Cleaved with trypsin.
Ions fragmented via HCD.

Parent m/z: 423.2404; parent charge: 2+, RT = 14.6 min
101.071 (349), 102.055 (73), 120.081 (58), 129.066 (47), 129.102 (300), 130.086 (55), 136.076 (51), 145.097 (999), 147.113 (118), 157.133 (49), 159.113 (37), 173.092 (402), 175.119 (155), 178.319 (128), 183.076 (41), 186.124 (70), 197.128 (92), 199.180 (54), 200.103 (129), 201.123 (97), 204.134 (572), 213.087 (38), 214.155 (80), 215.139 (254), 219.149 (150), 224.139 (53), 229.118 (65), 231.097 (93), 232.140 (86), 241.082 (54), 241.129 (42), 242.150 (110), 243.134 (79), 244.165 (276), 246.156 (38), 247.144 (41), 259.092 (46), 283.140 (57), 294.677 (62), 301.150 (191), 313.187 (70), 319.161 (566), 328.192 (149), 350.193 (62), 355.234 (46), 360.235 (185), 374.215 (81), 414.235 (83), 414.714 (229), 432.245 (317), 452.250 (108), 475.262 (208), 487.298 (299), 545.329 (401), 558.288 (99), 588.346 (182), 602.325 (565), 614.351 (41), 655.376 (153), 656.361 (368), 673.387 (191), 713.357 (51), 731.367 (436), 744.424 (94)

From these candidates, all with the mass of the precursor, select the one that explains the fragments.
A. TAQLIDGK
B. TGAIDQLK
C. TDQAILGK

Best fit: A
Looking at matched b and y ions, we get 10 for A, 2 for B and 3 for C.

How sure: 0.99
Assignments:
* 145.10 = a2
* 204.13 = y2
* 319.16 = y3
* 173.09 = b2
* 545.33 = y5
* 656.36 = y6-NH3
* 101.07 = imm Q
* 432.25 = y4
* 129.10 = y1-H2O
* 301.15 = b3
* 673.39 = y6
* 655.38 = y6-H2O
* 328.19 = y6-H2O++
* 200.10 = internal-AQ
* 147.11 = y1
* 242.15 = internal-QL
* 201.12 = internal-ID-CO
* 744.42 = y7
* 414.24 = b4
* 214.16 = internal-QL-CO
* 313.19 = internal-AQL
* 186.12 = y2-H2O
* 229.12 = internal-ID
* 283.14 = b3-H2O
* 130.09 = y1-NH3
* 355.23 = internal-QLI